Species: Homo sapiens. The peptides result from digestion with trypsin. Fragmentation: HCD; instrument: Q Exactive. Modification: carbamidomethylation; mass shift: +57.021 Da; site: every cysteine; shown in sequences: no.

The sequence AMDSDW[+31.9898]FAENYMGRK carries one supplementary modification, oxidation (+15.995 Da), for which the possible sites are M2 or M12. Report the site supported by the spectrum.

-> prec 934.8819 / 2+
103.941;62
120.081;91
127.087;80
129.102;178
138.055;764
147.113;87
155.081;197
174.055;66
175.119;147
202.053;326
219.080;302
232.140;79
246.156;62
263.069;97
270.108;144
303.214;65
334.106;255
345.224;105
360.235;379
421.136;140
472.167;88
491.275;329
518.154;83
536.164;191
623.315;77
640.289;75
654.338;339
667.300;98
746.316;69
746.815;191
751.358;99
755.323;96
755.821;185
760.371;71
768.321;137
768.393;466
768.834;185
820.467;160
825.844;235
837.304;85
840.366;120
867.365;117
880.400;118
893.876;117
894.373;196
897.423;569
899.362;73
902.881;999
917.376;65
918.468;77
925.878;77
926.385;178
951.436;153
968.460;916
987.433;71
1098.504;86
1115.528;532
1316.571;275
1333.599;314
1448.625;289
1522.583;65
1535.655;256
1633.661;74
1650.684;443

When tested against y7 at 897.423, y8 at 968.460 and y9 at 1115.528, the placement at M2 holds and the placement at M12 does not. M2 bears the modification, and the peptide is AM[+15.9949]DSDW[+31.9898]FAENYMGRK.

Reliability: strong, 90%
Fragment annotation:
147.113 y1
303.214 y2
360.235 y3
491.275 y4
654.338 y5
897.423 y7
968.460 y8
1115.528 y9
1333.599 y10
667.300 y10^2+
1448.625 y11
1535.655 y12
1650.684 y13
825.844 y13^2+
899.362 y14^2+
219.080 b2
334.106 b3
421.136 b4
536.164 b5
129.102 y1-H2O
751.358 y6-NH3
880.400 y7-NH3
951.436 y8-NH3
1098.504 y9-NH3
1316.571 y10-NH3
1633.661 y13-NH3
867.365 y14-CH4SO^2+
155.081 b2-CH4SO
270.108 b3-CH4SO
472.167 b5-CH4SO
518.154 b5-H2O
837.304 b7-CH4SO
902.881 parent-CH4SO^2+
925.878 parent-H2O^2+
263.069 int(M[+15.9949]D)
120.081 imm F